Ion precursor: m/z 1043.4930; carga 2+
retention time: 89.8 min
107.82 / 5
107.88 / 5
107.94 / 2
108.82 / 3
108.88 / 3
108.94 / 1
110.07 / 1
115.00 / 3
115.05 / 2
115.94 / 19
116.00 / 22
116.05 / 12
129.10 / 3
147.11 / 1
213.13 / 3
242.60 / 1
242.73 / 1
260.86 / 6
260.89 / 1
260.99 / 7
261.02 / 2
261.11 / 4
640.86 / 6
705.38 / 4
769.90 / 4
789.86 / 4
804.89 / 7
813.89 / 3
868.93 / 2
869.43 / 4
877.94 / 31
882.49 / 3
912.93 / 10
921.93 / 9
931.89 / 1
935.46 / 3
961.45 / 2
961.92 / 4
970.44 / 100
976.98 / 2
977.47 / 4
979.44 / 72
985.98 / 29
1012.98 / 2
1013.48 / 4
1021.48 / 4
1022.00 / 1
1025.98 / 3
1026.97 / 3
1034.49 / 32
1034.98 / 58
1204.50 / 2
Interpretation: DTDSEEEIREAFRVFDK
How sure: confident, 99%
Mods: none | Calculated mass: 2084.9651 Da | Error: +3.1 ppm | Intensity explained: 58% | Cleavages seen: 10 of 16 | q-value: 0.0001 | Precursor neutral mass: 2084.971 Da | Order taken from the database: S4-E5, I8-E10, A11-R13, V14-F15
What each peak is:
147.11 → y(1)
640.86 → y(10)(2+)
705.38 → y(11)(2+)
769.90 → y(12)(2+)
789.86 → b(13)(2+)
868.93 → y(14)-H2O(2+)
869.43 → y(14)-NH3(2+)
877.94 → y(14)(2+)
882.49 → y(7)
912.93 → b(15)(2+)
935.46 → y(15)(2+)
961.92 → b(16)-NH3(2+)
970.44 → b(16)(2+)
976.98 → y(16)-H2O(2+)
977.47 → y(16)-NH3(2+)
985.98 → y(16)(2+)
1034.49 → parent-H2O(2+)
1034.98 → parent-NH3(2+)
1204.50 → b(10)

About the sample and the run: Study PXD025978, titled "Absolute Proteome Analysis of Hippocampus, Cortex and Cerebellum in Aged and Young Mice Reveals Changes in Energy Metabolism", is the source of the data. The sample was prepared from Mus musculus. Recorded for this sample: strain: C57BL/10J; extract: SDS lysate, MED FASP LysC and trypsin digest. Digestion enzyme: trypsin. Recorded with HCD fragmentation (instrument: Q Exactive HF).